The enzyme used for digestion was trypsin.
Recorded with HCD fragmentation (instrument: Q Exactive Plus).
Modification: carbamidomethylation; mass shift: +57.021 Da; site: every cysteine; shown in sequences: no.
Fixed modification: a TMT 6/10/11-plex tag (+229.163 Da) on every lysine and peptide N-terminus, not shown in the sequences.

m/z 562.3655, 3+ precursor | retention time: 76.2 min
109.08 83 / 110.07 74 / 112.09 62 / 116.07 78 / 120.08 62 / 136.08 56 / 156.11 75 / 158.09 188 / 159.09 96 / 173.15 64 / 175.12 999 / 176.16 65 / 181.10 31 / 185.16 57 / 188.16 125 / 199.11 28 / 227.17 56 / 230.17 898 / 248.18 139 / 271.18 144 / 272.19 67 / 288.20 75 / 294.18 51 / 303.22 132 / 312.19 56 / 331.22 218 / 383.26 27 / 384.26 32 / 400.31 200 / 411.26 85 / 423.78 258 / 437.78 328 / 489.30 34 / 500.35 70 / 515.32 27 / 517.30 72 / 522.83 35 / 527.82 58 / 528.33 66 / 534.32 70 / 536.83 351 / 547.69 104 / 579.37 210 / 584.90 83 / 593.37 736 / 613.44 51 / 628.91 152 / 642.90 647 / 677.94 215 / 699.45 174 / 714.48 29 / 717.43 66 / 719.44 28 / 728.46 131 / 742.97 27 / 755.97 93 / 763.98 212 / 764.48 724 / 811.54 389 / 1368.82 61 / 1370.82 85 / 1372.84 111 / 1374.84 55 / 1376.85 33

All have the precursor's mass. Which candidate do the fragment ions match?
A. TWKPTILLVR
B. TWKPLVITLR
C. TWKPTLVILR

C: TWKPTLVILR. Looking at matched b and y ions, we get 12 for A, 10 for B and 15 for C.

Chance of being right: 99%
Fragment ions: 112.09 immonium R-17 | 158.09 y1-17 | 159.09 immonium W | 175.12 y1 | 181.10 int PT-18 | 199.11 int PT | 227.17 int IL | 230.17 intact tag | 271.18 y2-17 | 288.20 y2 | 294.18 int PTL-18 | 303.22 a1 | 312.19 int PTL | 331.22 b1 | 384.26 y3-17 | 411.26 int PTLV | 437.78 b3^2 | 489.30 a2 | 500.35 y4 | 517.30 b2 | 527.82 b5-18^2 | 528.33 b5-18^2 isotope | 536.83 b5^2 | 584.90 y8^2 | 593.37 b6^2 | 613.44 y5 | 642.90 b7^2 | 677.94 y9^2 | 699.45 b8^2 | 714.48 y6 | 811.54 y7